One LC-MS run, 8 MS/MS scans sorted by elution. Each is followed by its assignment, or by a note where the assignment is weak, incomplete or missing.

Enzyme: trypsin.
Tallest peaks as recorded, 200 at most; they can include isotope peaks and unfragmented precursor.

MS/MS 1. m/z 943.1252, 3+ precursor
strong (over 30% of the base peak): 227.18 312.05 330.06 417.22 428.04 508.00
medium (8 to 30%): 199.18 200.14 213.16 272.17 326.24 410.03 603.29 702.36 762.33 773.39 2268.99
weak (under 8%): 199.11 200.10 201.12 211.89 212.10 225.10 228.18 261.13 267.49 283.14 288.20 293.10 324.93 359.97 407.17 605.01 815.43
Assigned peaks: 417.22 -> y4; 603.29 -> y6 +AD; 702.36 -> y7 +V; 773.39 -> y8 +A; 227.18 -> b2 +IL; 326.24 -> b3 +V; 199.18 -> a2; 228.18 -> b2 13C
Putative peptide: ILVLYYSM[+15.9949]YGHIETM[+15.9949]AHAVADGANR
Assignment confidence: high
Elemental formula: C125H191N33O38S2; Calculated monoisotopic mass: 2826.3469 Da; Explained intensity: 32%

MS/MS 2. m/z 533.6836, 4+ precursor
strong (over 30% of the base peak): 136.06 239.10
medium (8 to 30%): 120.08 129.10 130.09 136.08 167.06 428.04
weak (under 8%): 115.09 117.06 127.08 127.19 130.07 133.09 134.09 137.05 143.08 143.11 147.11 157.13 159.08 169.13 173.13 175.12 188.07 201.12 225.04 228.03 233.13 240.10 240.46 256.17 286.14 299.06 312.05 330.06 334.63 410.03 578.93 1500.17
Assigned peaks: nothing assigned
Putative peptide: no peptide assigned

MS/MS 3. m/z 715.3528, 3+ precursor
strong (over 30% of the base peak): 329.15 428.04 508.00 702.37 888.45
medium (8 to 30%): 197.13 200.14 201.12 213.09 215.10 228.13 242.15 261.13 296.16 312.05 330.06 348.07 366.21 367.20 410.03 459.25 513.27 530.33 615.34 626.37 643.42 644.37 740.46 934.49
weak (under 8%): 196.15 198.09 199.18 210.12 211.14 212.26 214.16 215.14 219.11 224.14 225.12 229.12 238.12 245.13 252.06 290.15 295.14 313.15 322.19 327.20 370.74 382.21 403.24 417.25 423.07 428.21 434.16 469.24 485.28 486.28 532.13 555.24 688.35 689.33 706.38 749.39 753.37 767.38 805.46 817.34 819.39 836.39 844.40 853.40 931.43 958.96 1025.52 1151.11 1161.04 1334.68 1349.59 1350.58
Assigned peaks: 706.38 -> y6; 805.46 -> y7 +V; 934.49 -> y8 +E; 1334.68 -> y12; 215.10 -> b2 +DV; 329.15 -> b3 +N; 428.21 -> b4 +V; 753.37 -> b7 +PDI
Putative peptide: DVNVPDIGGDEVEVTEVMVK
Assignment confidence: high
Elemental formula: C91H150N22O35S; Calculated monoisotopic mass: 2143.0355 Da; Explained intensity: 10%

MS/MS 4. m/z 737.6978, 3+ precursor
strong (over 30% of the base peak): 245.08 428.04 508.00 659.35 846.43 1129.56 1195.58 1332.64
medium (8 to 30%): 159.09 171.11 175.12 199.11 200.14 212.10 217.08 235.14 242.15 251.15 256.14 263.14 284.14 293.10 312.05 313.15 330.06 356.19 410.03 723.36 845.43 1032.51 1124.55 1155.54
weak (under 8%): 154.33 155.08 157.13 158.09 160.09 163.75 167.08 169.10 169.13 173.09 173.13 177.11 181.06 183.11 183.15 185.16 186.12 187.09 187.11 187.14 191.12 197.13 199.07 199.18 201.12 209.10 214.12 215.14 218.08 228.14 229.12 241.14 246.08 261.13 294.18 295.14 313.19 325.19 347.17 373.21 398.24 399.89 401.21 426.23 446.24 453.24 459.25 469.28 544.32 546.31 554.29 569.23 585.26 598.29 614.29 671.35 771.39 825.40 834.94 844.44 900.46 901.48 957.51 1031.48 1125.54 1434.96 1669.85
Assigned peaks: nothing assigned
Putative peptide: not identified

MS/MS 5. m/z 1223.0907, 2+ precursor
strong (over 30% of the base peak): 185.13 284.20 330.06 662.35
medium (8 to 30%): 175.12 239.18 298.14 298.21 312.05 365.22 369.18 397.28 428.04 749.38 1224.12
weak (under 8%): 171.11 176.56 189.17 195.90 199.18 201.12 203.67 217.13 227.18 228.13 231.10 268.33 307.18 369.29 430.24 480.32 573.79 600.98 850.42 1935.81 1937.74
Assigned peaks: 365.22 -> y3 +AFK; 662.35 -> y6 +PAE; 749.38 -> y7 +S; 850.42 -> y8 +T; 1935.81 -> y17; 185.13 -> b2 +IA; 284.20 -> b3 +V; 397.28 -> b4 +L; 369.29 -> a4; 171.11 -> int. AV; 199.18 -> int. LI-CO; 227.18 -> int. LI; 298.14 -> int. PAE; 369.18 -> int. PAEA
Putative peptide: IAVLITDDFEDSEFTSPAEAFK
Assignment confidence: high
Elemental formula: C111H165N23O39; Calculated monoisotopic mass: 2444.1635 Da; Explained intensity: 63%

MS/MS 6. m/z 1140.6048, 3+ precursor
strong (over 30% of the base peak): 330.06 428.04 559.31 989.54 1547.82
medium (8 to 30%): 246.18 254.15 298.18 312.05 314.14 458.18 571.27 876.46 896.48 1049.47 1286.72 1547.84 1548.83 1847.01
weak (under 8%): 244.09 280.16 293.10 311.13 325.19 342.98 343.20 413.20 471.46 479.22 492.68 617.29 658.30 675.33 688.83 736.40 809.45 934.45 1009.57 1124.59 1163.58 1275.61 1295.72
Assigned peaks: 246.18 -> y2 +VK; 559.31 -> y5 +PTD; 809.45 -> y7 +HI; 896.48 -> y8 +S; 1009.57 -> y9 +L; 1124.59 -> y10 +D; 1547.84 -> y15; 343.20 -> b3 +TQL; 325.19 -> b3-H2O; 254.15 -> int. PGV; 280.16 -> int. LPS-H2O; 298.18 -> int. LPS; 314.14 -> int. PTD; 413.20 -> int. PTDV; 458.18 -> int. PSGSE; 479.22 -> int. SLYD; 571.27 -> int. PSGSEL
Putative peptide: TQLPSGSELSLYDIAPVTPGVAVDLSHIPTDVK
Assignment confidence: high
Elemental formula: C153H247N37O51; Calculated monoisotopic mass: 3418.7872 Da; Explained intensity: 43%

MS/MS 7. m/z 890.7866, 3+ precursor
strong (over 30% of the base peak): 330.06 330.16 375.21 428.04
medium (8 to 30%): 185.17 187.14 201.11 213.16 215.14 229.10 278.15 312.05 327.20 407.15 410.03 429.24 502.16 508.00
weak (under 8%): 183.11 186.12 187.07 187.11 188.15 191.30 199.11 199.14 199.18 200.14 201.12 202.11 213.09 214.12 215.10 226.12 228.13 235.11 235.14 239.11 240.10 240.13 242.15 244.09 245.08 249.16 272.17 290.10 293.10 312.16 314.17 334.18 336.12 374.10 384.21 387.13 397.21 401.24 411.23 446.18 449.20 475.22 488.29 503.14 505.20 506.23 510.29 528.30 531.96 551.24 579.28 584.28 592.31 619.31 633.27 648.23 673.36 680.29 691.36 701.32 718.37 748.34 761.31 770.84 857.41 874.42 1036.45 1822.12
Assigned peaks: 278.15 -> y2 +MK; 375.21 -> y3 +P; 488.29 -> y4 +I; 215.14 -> b2 +TL; 330.16 -> b3 +D; 429.24 -> b4 +V; 528.30 -> b5 +V; 691.36 -> b6 +Y; 312.16 -> b3-H2O; 411.23 -> b4-H2O; 510.29 -> b5-H2O; 673.36 -> b6-H2O; 187.14 -> a2; 401.24 -> a4; 314.17 -> int. DVV; 334.18 -> int. YIG; 336.12 -> int. GDY; 407.15 -> int. GDYA; 449.20 -> int. YIGD; 505.20 -> int. M[+15.9949]DEL; 188.15 -> a2 13C
Putative peptide: TLDVVYIGDYAVIQQM[+15.9949]DELIPMK
Assignment confidence: high
Elemental formula: C120H192N26O38S2; Calculated monoisotopic mass: 2669.3332 Da; Explained intensity: 44%

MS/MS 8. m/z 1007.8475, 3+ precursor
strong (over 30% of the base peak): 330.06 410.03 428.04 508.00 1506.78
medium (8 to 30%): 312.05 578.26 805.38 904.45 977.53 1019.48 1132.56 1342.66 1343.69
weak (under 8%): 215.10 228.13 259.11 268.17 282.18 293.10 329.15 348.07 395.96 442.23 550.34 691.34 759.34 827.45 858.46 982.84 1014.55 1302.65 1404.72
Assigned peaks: 578.26 -> y5; 691.34 -> y6 +L; 805.38 -> y7 +N; 904.45 -> y8 +V; 1019.48 -> y9 +D; 1132.56 -> y10 +I; 1302.65 -> y12 +GL; 550.34 -> b5; 977.53 -> b9; 1342.66 -> b12 +YSD; 282.18 -> b3-H2O; 329.15 -> int. DVN; 442.23 -> int. IDVN
Putative peptide: VSLIHVDVNYSDLYTGLIDVNLGDMQK
Assignment confidence: high
Elemental formula: C134H213N33O44S; Calculated monoisotopic mass: 3020.5165 Da; Explained intensity: 28%